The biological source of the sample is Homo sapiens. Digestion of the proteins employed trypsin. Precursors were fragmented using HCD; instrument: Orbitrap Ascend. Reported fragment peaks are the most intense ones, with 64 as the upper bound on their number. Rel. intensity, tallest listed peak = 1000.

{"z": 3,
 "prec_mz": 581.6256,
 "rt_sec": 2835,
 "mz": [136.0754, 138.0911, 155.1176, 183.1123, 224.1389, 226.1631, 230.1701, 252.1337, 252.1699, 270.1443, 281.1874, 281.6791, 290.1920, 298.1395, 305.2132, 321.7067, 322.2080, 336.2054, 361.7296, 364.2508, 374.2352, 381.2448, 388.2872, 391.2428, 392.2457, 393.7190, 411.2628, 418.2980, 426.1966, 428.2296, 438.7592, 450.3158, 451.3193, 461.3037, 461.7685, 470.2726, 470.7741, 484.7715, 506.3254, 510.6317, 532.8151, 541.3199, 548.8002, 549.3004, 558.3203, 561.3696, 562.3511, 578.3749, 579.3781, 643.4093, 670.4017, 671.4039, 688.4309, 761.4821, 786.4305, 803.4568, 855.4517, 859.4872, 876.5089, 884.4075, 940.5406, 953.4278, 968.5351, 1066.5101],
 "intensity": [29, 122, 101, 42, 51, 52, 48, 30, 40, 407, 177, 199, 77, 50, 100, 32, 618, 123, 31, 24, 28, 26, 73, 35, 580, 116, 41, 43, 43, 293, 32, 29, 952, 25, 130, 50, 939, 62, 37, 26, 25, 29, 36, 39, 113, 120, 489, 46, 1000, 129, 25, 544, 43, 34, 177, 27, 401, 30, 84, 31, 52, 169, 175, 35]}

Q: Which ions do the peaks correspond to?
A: y2 (579.3781); y1 (451.3193); b1 (392.2457); b4-H3PO4 (671.4039); y2-NH3 (562.3511); y2-NH3++ (281.6791); b5-H3PO4 (786.4305); b6-H3PO4 (953.4278); y2-H2O (561.3696); b3-H3PO4 (558.3203); whole tag (305.2132); y5-H3PO4 (876.5089); y2++ (290.1920); y1++ (226.1631); b7-H3PO4 (1066.5101); y4-H3PO4 (761.4821); y5-H3PO4++ (438.7592); b5 (884.4075); y4-H3PO4++ (381.2448); a2 (461.3037); a1 (364.2508)

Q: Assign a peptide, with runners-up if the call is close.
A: [TMTpro]-SPS[Phospho]IDS[Phospho]IQK[TMTpro]
Match confidence: 0.98

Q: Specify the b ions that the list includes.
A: b1 and b5.

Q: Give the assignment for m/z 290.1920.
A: m/z 290.1920 corresponds to y2++, i.e. the last 2 residues (QK), charge 2+.

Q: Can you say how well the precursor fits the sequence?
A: Calculated m/z 581.6256 implies an error of 0.0 ppm.

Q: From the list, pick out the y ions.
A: y1 and y2.